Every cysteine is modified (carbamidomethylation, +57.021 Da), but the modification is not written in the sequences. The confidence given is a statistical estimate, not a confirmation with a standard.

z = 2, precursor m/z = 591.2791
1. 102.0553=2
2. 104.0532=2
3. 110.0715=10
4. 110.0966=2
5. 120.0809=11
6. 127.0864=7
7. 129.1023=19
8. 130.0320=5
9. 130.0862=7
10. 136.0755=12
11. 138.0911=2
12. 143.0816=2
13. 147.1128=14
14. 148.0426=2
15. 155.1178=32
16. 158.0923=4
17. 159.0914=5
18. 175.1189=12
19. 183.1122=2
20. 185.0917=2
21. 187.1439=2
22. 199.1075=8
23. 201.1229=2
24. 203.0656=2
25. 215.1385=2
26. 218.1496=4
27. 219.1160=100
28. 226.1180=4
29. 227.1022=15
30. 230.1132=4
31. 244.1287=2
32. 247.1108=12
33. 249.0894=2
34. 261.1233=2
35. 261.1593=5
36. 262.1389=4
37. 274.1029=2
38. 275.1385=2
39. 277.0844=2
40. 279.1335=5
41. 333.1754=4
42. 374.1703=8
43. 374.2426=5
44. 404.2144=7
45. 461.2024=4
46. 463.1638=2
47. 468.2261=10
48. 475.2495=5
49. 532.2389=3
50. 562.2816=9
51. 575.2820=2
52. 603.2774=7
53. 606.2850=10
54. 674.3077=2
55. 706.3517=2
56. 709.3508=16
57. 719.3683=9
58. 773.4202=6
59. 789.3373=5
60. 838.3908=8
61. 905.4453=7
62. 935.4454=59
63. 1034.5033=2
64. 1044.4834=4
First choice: M[Oxidation]VPEFSAAADK
Probability: 0.99
Molecular formula: C51H80N12O18S; Theoretical neutral mass: 1180.5434 Da; Share of listed intensity explained: 65%; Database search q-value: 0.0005; Precursor neutral mass: 1180.544 Da; Residues the ladder does not order: none
Fragment assignments: 147.1128 is y1; 262.1389 is y2; 333.1754 is y3; 404.2144 is y4; 475.2495 is y5; 562.2816 is y6; 709.3508 is y7; 838.3908 is y8; 935.4454 is y9; 468.2261 is y9++; 1034.5033 is y10; 247.1108 is b2; 129.1023 is y1-H2O; 130.0862 is y1-NH3; 244.1287 is y2-H2O; 183.1122 is b2-CH4SO; 219.1160 is a2; 143.0816 is int(AA); 199.1075 is int(PE-CO); 227.1022 is int(PE); 230.1132 is int(SAA); 374.1703 is int(PEF); 461.2024 is int(PEFS); 532.2389 is int(PEFSA); 603.2774 is int(PEFSAA); 102.0553 is E immonium; 104.0532 is M immonium; 120.0809 is F immonium

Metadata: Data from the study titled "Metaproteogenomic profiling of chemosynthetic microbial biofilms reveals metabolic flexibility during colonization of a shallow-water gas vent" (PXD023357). Recorded for this sample: organism: microbial mat metagenome (Epsilon- and Gammaproteobacteria); material: filamentous microbial biofilm; setting: shallow-water marine gas vent, about 3 m depth; extract: total protein, Laemmli buffer and urea, in-gel trypsin digest; method: label-free nanoLC-MS/MS, C18, Q Exactive HF, data-dependent acquisition. Protease: trypsin.